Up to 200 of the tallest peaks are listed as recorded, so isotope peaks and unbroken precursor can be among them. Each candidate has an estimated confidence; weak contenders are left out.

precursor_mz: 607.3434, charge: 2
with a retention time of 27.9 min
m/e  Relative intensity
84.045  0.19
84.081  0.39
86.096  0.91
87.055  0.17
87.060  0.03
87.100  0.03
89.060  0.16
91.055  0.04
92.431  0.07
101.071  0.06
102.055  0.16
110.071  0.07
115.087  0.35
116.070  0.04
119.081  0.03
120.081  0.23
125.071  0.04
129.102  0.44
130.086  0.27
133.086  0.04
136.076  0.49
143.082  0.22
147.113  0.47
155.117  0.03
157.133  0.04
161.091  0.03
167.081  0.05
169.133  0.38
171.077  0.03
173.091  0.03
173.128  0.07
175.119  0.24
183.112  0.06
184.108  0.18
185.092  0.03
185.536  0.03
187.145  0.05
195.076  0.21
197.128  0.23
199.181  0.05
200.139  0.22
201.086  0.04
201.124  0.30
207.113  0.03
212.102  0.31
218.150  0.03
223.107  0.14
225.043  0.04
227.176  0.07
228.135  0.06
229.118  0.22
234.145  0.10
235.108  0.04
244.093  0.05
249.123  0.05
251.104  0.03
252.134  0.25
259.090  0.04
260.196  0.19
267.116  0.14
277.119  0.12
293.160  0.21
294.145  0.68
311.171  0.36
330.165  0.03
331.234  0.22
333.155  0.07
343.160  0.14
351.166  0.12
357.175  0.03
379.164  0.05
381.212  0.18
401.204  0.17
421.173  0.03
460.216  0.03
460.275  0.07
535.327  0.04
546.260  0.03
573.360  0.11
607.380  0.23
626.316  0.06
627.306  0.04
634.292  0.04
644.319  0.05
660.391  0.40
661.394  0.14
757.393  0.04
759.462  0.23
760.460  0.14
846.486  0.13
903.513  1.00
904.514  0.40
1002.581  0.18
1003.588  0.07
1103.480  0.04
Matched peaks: 147.113 = y1 | 260.196 = y2 | 331.234 = y3 | 460.275 = y4 | 573.360 = y5 | 660.391 = y6 | 759.462 = y7 | 846.486 = y8 | 903.513 = y9 | 1002.581 = y10 | 212.102 = b2 | 311.171 = b3 | 129.102 = y1-H2O | 130.086 = y1-NH3 | 195.076 = b2-NH3 | 293.160 = b3-H2O | 294.145 = b3-NH3 | 351.166 = b4-NH3 | 87.055 = a1 | 184.108 = a2 | 169.133 = internal PV-CO | 173.091 = internal EA-CO | 173.128 = internal SL-CO | 183.112 = internal SL-H2O | 197.128 = internal PV | 201.086 = internal EA | 201.124 = internal SL | 330.165 = internal SLE | 401.204 = internal SLEA | 84.045 = imm. E-H2O | 84.081 = imm. K-NH3 | 86.096 = imm. L/I | 102.055 = imm. E | 87.100 = imm. L/I 13C | 661.394 = y6 13C | 760.460 = y7 13C | 904.514 = y9 13C | 1003.588 = y10 13C
Proposed peptide: NPVGSVSLEAIK - 99%
Elemental formula: C53H92N14O18
Monoisotopic mass: 1212.6714 Da
Backbone bonds with an ion: 10 of 11
Protein match: Endolytic murein transglycosylase (mltG, A0AAE7P457)
Order not shown by the fragments: N1-P2

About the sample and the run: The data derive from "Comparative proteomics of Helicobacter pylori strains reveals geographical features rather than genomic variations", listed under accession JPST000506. Sample conditions: organism: Helicobacter pylori. Enzyme used for proteolysis: trypsin.